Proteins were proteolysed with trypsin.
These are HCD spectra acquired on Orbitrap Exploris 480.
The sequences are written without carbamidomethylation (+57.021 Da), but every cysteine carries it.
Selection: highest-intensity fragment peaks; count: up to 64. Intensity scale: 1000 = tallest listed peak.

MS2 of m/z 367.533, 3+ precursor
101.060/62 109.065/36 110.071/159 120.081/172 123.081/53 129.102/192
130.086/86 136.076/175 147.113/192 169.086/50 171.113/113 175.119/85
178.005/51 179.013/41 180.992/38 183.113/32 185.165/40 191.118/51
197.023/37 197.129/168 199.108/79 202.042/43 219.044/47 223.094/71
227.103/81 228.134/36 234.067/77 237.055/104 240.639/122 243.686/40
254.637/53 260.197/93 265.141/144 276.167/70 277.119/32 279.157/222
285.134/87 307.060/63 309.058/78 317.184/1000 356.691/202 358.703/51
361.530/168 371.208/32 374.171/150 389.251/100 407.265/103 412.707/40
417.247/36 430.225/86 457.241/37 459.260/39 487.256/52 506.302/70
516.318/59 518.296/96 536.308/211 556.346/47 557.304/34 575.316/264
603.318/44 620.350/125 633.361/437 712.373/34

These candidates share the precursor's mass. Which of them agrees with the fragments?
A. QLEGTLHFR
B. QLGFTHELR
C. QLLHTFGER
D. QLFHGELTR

QLFHGELTR, choice D. The b and y ion matches total 2 for A, 3 for B, 2 for C and 8 for D.

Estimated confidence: 0.99
Explained peaks: immonium H 110.071, immonium F 120.081, y1 175.119, b4-H2O++ 254.637, y2 276.167, y5-H2O++ 279.157, y6++ 356.691, precursor-H2O+++ 361.530, b3-H2O 371.208, y3 389.251, y7++ 430.225, y4 518.296, y5-H2O 557.304, y5 575.316, y6 712.373